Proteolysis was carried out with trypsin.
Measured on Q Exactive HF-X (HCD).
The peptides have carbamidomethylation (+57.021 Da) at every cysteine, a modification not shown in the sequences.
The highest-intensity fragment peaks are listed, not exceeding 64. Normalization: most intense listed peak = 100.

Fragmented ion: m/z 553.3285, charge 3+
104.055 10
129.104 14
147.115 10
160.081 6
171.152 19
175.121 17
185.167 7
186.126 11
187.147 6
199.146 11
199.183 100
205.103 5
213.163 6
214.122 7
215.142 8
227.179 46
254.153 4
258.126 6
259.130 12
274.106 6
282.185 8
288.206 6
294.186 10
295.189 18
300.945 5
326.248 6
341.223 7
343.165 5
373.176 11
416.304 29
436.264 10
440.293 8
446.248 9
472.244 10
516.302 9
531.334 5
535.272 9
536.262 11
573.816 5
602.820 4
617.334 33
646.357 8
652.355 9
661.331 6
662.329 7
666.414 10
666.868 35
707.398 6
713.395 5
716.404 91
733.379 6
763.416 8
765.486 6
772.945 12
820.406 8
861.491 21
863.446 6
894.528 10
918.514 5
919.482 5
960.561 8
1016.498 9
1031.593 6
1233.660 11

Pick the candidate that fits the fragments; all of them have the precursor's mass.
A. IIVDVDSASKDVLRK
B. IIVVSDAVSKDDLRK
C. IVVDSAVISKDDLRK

Which one? B, IIVVSDAVSKDDLRK. Per candidate, the matched b and y ions number 7 for A, 16 for B and 7 for C.

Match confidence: 99%
Ions assigned:
y1	147.115
y3	416.304
y4	531.334
y5	646.357
y7	861.491
y8	960.561
y9	1031.593
y9 2+	516.302
y10 2+	573.816
y11	1233.660
y11 2+	617.334
y12 2+	666.868
y13 2+	716.404
y14 2+	772.945
b2	227.179
b3	326.248
y1-H2O	129.104
y13-H2O 2+	707.398
a2	199.183
int VV-CO	171.152
int IV-CO	185.167
int VV	199.146
int IV	213.163
int SDA	274.106
int VSDA	373.176
int KDDL	472.244
Likely interfering peptide: NVEVGIAHIR (2+), giving y1 175.121, b2 214.122, y2 288.206, b3 343.165, y6 666.414, y7 765.486, y8 894.528